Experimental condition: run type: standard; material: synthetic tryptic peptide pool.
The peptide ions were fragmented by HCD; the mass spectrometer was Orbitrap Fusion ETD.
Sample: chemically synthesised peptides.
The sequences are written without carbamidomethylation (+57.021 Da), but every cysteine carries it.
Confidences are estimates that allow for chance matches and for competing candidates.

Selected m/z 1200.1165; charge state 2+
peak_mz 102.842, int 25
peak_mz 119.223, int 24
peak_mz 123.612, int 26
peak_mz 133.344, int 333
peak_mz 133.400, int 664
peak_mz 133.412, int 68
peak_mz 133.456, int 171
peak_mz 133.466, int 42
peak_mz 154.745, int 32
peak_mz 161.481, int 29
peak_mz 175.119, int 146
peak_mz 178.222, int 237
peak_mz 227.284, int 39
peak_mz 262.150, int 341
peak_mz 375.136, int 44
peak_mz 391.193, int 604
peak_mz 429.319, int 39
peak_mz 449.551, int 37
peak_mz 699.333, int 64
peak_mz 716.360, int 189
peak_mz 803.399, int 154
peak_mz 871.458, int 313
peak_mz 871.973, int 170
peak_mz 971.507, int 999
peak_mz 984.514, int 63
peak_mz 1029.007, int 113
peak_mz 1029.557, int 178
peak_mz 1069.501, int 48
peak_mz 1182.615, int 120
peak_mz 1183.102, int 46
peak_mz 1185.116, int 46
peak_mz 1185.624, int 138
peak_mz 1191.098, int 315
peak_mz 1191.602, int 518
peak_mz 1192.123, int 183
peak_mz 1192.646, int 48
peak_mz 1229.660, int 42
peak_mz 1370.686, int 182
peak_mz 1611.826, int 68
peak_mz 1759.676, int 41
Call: AALSDAELGRWAELLSPLDESR [0.99]
Formula: C104H167N29O36 | Precursor neutral mass: 2398.218 Da | Residues whose order the peaks leave open: A1-S4, A6-E7, L8-R10, A12-E13, P17-D19
Annotation: 175.119 y_1 | 262.150 y_2 | 391.193 y_3 | 716.360 y_6 | 803.399 y_7 | 1029.557 y_9 | 1229.660 y_11 | 871.458 y_15++ | 971.507 y_17++ | 1029.007 y_18++ | 984.514 b_10 | 1370.686 b_13 | 699.333 y_6-NH3 | 1611.826 y_14-NH3 | 1191.098 parent-H2O++ | 1191.602 parent-NH3++ | 871.973 y_15++ isotope | 1192.123 parent-NH3++ isotope